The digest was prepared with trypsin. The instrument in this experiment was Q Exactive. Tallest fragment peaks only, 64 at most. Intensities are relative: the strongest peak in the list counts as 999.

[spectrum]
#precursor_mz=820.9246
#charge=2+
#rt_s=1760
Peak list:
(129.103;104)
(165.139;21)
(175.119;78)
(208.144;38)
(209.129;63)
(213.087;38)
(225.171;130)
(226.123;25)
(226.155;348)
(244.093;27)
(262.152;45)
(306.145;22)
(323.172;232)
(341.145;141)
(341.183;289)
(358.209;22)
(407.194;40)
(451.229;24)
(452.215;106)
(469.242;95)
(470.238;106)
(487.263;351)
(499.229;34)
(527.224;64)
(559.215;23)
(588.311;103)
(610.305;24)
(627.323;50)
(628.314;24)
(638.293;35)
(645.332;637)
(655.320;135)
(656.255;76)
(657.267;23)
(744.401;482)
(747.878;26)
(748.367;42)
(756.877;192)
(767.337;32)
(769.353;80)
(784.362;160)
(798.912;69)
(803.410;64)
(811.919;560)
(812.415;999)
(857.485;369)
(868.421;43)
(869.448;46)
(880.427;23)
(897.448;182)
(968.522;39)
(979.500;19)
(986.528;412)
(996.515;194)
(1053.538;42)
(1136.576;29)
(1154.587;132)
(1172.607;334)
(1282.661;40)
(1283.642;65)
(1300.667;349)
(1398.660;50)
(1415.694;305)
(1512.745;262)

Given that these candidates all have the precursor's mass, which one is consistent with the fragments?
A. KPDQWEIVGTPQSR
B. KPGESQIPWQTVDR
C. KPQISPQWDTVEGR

A, namely KPDQWEIVGTPQSR.

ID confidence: 99%
Identified fragments: 812.415: p-NH3++, 645.332: y6+, 811.919: p-H2O++, 744.401: y7+, 986.528: y9+, 857.485: y8+, 487.263: y4+, 1300.667: y11+, 226.155: b2+, 1172.607: y10+, 1415.694: y12+, 341.183: b3+, 1512.745: y13+, 323.172: b3-H2O+, 996.515: b8+, 756.877: y13++, 897.448: b7+, 784.362: b6+, 341.145: internal-PDQ, 655.320: b5+, 1154.587: b10+, 470.238: y4-NH3+, 452.215: b4-NH3+, 588.311: y5+, 469.242: b4+, 769.353: internal-PDQWEI, 175.119: y1+, 1283.642: y11-NH3+, 527.224: internal-PDQW, 209.129: b2-NH3+, 1398.660: y12-NH3+, 627.323: y6-H2O+, 869.448: a7+, 262.152: y2+, 748.367: y13-NH3++, 1053.538: b9+, 1282.661: y11-H2O+, 968.522: y9-H2O+, 213.087: internal-PD, 208.144: b2-H2O+, 638.293: b5-NH3+, 767.337: b6-NH3+, 1136.576: b10-H2O+, 244.093: internal-DQ, 747.878: y13-H2O++, 226.123: internal-PQ, 451.229: b4-H2O+, 880.427: b7-NH3+, 559.215: internal-DQWE